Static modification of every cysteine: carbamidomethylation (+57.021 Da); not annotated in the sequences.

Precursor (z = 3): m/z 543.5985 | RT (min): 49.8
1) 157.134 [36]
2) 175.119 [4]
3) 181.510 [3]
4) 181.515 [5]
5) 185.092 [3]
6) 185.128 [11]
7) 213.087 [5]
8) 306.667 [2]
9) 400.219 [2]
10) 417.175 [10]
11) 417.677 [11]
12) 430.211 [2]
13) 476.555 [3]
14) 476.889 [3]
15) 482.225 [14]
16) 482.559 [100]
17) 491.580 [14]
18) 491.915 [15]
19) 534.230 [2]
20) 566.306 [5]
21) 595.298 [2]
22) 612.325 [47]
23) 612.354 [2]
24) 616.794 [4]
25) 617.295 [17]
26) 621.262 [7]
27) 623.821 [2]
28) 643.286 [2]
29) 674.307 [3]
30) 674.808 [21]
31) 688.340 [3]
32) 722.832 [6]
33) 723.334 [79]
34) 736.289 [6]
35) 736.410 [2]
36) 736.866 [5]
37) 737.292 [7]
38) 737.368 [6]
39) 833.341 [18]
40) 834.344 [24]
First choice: ALPDSFRDDPGPWR - very likely, 90%
Theoretical neutral mass: 1627.7743 Da
Bond coverage: 5 of 13
From protein: Dynein axonemal heavy chain 7 (CHLRE_05g244250v5, A0A2K3DSC5)
Protein positions: 3621-3634
Stretches of unproven order: A1-L2, S5-D9, P10-W13
Assignments: 157.13 -> a2; 175.12 -> y1; 185.13 -> b2; 306.67 -> y5(2+); 482.23 -> y12(3+); 534.23 -> internal-FRDD; 595.30 -> y5-NH3; 612.33 -> y5; 616.79 -> y10(2+); 674.31 -> y11(2+); 722.83 -> y12(2+)

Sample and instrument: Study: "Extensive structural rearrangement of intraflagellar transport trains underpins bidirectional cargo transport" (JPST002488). Sample from Chlamydomonas reinhardtii. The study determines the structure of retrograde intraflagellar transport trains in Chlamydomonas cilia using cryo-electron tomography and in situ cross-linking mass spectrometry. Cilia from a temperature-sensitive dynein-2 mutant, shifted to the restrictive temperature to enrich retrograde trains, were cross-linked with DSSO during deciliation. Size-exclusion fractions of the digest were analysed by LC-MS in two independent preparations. The peptides result from digestion with trypsin. These spectra were measured on Orbitrap Eclipse.